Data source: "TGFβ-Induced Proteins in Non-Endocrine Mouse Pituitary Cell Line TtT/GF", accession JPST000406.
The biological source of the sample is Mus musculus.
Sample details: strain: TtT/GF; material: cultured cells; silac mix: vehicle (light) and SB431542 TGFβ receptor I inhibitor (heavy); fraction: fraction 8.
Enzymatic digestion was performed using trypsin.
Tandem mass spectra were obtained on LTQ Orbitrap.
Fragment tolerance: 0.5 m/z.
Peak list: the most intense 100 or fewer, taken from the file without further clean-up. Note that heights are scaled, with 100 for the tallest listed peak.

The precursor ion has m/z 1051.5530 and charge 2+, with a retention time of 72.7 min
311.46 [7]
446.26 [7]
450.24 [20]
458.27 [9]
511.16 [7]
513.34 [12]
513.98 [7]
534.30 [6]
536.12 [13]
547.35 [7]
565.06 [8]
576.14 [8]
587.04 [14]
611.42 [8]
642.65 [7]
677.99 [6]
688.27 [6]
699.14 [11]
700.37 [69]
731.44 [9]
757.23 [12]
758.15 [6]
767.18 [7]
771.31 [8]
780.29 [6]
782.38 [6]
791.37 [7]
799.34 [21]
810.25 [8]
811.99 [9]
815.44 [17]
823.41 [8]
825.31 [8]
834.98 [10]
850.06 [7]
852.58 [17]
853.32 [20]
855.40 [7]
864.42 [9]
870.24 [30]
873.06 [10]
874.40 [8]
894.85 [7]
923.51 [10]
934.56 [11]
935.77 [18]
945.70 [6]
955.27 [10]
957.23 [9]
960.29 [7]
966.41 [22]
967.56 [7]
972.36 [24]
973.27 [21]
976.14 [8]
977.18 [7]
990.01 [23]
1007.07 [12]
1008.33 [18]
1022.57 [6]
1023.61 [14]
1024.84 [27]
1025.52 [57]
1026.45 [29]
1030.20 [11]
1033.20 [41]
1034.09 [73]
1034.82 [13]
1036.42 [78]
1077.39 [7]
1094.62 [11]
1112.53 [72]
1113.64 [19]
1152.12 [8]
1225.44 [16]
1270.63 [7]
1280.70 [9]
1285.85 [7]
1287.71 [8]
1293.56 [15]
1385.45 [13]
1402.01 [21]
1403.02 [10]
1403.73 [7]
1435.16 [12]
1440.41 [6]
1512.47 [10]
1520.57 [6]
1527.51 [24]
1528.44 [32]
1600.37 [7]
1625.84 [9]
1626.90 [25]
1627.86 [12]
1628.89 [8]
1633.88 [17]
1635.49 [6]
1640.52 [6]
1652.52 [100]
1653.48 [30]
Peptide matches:
  TMNDLSSQLSPLDLHPSLK(+6) - 0.99
Elemental formula: C84[13C]6H150N24O31S
Monoisotopic mass: 2101.0821 Da
Backbone bonds with an ion: 5 of 18
Protein: Utrophin (Utrn, E9Q6R7)
Neutral mass: 2101.091 Da
Order not shown by the fragments: T1-L9, P11-L12, L14-H15, P16-K19
Assignments:
y4 450.24
y9²⁺ 513.34
y6 700.37
y7 815.44
b9-H2O 972.36
y9 1025.52
y9+i 1026.45
b10 1077.39
y10 1112.53
y10+i 1113.64
b12-NH3 1270.63
b13-NH3 1385.45
b15 1652.52
b15+i 1653.48